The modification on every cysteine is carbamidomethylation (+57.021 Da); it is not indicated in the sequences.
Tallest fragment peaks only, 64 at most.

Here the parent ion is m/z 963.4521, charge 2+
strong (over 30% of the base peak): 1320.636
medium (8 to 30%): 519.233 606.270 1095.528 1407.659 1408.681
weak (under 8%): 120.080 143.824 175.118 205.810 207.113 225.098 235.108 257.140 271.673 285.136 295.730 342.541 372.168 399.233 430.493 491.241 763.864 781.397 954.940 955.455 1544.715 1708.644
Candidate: SFFHSPQGQEMYALQR (probable, 90%)
Formula: C86H124N24O25S; Mass error: +0.3 ppm; Protein: Tyrosine-protein kinase receptor (LOC113501838, A0A7E5WE26); Location: 1367-1382; Organism: Trichoplusia ni
Peak annotations: 120.080 imm. F | 175.118 y1 | 207.113 a2 | 225.098 int HS | 235.108 b2 | 372.168 int FHS | 399.233 y3-17 | 491.241 a4 | 519.233 b4 | 606.270 b5 | 763.864 y13-18^2+ | 781.397 y6 | 954.940 precursor-17^2+ | 1095.528 y9 | 1320.636 y11 | 1407.659 y12 | 1544.715 y13

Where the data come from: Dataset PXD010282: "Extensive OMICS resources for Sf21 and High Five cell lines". The study's record names Spodoptera frugiperda and Trichoplusia ni. Proteolytic enzyme: trypsin. The peak lists were processed by MaxQuant, which moves fragments of known charge to their 1+ m/z.